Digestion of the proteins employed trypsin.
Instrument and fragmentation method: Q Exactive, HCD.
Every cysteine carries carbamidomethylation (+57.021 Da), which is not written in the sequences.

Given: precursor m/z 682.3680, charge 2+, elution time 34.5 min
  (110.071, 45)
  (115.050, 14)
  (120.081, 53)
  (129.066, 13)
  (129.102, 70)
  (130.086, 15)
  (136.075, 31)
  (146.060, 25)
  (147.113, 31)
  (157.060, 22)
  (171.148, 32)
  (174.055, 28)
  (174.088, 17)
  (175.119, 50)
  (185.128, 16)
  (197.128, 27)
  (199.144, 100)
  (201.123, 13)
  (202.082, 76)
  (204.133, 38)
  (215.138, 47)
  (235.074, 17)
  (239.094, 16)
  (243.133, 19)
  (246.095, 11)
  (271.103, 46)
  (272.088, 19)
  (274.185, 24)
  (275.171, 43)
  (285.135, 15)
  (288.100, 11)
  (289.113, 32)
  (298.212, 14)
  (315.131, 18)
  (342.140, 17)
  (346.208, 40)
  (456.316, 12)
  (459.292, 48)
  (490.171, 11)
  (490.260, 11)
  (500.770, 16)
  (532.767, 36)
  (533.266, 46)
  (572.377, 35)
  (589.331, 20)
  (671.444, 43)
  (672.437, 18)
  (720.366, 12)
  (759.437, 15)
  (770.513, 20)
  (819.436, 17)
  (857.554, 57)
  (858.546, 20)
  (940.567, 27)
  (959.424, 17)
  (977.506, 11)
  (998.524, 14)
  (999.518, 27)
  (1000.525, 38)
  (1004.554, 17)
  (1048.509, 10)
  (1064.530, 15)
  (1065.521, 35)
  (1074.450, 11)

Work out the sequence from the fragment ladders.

For precursor m/z 682.3680 and charge 2+: neutral mass 1362.721 Da.

Reading the y ions from the C-terminus, with water plus a proton (19.018) as the start:
y1 147.113: +128.095 = K
y2 204.133: +57.020 = G
y3 275.171: +71.038 = A
y4 346.208: +71.037 = A
y5 459.292: +113.084 = L/I
y6 572.377: +113.085 = L/I
y7 671.444: +99.067 = V
y8 770.513: +99.069 = V
From the last y ion to the intact peptide (MH+): 593.22 = residues left unassigned

We read the b series from the N-terminus, starting from a proton (1.007):
b2 202.082: +201.075 = perhaps N + S (order unknown)
b3 289.113: +87.031 = S

Between the cleavages of b 289.113 and y 770.513, by the precursor mass: 305.11 = residues left unassigned

Sequence with mass gaps: <gap 201.075>S<gap 305.11>VVLLAAGK. Leu and Ile weigh the same, so both are written L.

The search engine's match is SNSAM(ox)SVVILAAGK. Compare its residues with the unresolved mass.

The gap of 201.075 is SN, calculated 201.075.
The gap of 305.11 is AM(ox)S, calculated 305.105.
Peptide mass: 1362.718 Da (calculated).

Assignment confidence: 99%
Identified fragments: {"y1": 147.113, "y2": 204.133, "y3": 275.171, "y4": 346.208, "y5": 459.292, "y6": 572.377, "y7": 671.444, "y8": 770.513, "b2": 202.082, "b3": 289.113, "y1-H2O": 129.102, "y1-NH3": 130.086, "b3-H2O": 271.103, "b3-NH3": 272.088, "b4-H2O": 342.140, "a2": 174.088, "ILA internal": 298.212}